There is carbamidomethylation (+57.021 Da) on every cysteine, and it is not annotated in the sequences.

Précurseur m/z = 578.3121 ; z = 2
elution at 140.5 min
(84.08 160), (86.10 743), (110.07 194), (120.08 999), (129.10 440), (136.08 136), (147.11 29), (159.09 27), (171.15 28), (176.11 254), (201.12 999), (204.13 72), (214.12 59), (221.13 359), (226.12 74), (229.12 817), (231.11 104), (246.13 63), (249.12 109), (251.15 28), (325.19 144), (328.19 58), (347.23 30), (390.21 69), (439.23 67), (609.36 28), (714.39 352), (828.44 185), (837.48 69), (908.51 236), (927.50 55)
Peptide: DLVNPQVWKG
Assignment confidence: 99%
Other contenders: none found
PTMs: none; Calculated mass: 1154.6084 Da; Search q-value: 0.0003; Protein's organism: Pseudomonas putida; Measured neutral mass: 1154.610 Da; Order taken from the database: D1-L2, P5-V7, K9-G10
Annotated peaks: 201.12 a2 | 229.12 b2 | 86.10 Imm-L/I | 714.39 y6 | 828.44 y7 | 84.08 Imm-K-NH3 | 325.19 internal-PQV | 226.12 internal-PQ | 204.13 y2 | 390.21 y3 | 439.23 internal-VNPQ | 214.12 internal-VN | 328.19 b3 | 927.50 y8 | 159.09 Imm-W

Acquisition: Origin (species): Pseudomonas putida KT2440. Recorded for this sample: strain: PaW85 (KT2440 isogenic); material: whole cells; genotype: rluA deletion; medium: M9 glucose + casamino acids; time: mid-log phase. The digestion used trypsin. MS used: LTQ Orbitrap XL.